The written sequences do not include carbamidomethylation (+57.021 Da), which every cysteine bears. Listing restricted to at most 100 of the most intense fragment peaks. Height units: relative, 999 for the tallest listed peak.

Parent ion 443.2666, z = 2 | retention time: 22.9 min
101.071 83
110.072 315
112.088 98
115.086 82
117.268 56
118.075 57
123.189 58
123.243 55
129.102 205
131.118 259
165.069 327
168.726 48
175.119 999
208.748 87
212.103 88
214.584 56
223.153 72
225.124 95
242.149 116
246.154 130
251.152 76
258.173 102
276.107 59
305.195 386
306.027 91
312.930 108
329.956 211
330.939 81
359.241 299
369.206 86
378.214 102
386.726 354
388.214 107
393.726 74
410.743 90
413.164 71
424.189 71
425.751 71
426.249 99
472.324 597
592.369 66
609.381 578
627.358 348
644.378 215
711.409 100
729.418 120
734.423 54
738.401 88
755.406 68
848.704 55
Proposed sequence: LQEALRR
Match confidence: 45%
Next best: IQERIAR - 20%; other - 35%
More than one sequence is compatible with the scan.
Fragment ions under the best match:
mz,ion
175.119,y1
258.173,y4++
644.378,y5
386.726,y6++
242.149,b2
711.409,b6
627.358,y5-NH3
755.406,y6-NH3
378.214,y6-NH3++
225.124,b2-NH3
101.071,Imm-Q
112.088,Imm-R-NH3

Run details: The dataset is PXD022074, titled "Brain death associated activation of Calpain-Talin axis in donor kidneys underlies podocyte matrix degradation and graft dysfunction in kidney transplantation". Sample species: Homo sapiens. Recorded for this sample: run type: fraction series; material: kidney cortex biopsy, pooled; fraction: gel slice 03. The digesting enzyme was trypsin. Data were collected on Q Exactive HF.